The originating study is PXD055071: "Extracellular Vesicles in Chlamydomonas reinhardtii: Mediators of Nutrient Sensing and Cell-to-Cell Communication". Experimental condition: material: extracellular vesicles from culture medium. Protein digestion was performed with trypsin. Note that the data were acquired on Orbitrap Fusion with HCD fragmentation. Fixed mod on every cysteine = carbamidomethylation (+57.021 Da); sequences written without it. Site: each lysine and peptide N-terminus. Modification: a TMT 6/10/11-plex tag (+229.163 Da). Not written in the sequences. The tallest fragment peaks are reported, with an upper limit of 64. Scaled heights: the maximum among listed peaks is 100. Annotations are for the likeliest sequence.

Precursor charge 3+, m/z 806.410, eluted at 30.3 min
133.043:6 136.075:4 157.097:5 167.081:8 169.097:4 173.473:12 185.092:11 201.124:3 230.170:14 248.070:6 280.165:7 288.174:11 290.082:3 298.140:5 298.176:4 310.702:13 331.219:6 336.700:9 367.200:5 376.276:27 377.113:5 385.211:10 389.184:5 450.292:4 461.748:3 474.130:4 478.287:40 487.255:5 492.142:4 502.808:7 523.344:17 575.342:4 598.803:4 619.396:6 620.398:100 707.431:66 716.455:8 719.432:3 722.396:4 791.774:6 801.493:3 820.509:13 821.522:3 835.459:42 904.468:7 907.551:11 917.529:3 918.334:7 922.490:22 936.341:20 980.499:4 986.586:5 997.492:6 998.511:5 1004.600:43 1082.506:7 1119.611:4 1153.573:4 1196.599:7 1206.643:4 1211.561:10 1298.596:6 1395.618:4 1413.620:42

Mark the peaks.
m/z 376.276: y1 +K
m/z 523.344: y2 +F
m/z 620.398: y3 +P
m/z 310.702: y3^2
m/z 707.431: y4 +S
m/z 820.509: y5 +L
m/z 907.551: y6 +S
m/z 1004.600: y7 +P
m/z 502.808: y7^2
m/z 1206.643: y9 +SD
m/z 331.219: b1 +T
m/z 478.287: b2 +F
m/z 575.342: b3 +P
m/z 835.459: b5 +PY
m/z 922.490: b6 +S
m/z 1082.506: b7 +C
m/z 1211.561: b8 +E
m/z 1298.596: b9 +S
m/z 1413.620: b10 +D
m/z 986.586: y7-H2O
m/z 904.468: b6-H2O
m/z 1395.618: b10-H2O
m/z 450.292: a2
m/z 157.097: int PS-CO
m/z 167.081: int PS-H2O
m/z 185.092: int PS
m/z 201.124: int SL
m/z 248.070: int SC
m/z 280.165: int PSL-H2O
m/z 290.082: int CE
m/z 298.176: int PSL
m/z 377.113: int SCE
m/z 385.211: int PSLS
m/z 492.142: int CESD
m/z 133.043: immonium C(cam)
m/z 136.075: immonium Y
m/z 230.170: cleaved tag

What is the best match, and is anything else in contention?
{"TFPPYSCESDPSLSPFK": 0.99}

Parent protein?
Pherophorin domain-containing protein (CHLRE_17g696500v5, A8IQY5), residues 34 to 50.

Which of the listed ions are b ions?
b1, b2, b3, b5, b6, b7, b8, b9 and b10.

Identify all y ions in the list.
y1, y2, y3, y4, y5, y6, y7 and y9.